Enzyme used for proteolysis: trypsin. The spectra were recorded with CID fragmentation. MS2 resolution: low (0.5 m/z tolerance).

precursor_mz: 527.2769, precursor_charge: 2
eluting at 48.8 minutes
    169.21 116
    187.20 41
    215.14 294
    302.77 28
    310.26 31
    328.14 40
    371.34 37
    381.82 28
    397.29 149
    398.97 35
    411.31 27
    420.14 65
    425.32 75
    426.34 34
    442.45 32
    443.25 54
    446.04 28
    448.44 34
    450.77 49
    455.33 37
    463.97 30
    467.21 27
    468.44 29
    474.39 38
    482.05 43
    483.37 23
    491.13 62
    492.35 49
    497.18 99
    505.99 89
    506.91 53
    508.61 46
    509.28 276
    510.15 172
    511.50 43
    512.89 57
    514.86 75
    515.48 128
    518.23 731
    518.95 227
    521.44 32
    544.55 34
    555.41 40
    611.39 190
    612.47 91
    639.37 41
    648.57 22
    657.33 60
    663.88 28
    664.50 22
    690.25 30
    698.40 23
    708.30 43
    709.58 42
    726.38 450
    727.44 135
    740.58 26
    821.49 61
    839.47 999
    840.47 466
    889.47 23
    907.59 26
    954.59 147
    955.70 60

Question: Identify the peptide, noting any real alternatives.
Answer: VDIDTLSYK
Estimated confidence: high

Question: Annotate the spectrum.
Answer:
  187.20 a2
  215.14 b2
  328.14 b3
  397.29 y3
  425.32 b4-H2O
  443.25 b4
  518.23 prec-H2O^2
  611.39 y5
  612.47 y5 isotope
  639.37 b6-H2O
  657.33 b6
  708.30 y6-H2O
  726.38 y6
  727.44 y6 isotope
  821.49 y7-H2O
  839.47 y7
  840.47 y7 isotope
  889.47 b8-H2O
  907.59 b8
  954.59 y8
  955.70 y8 isotope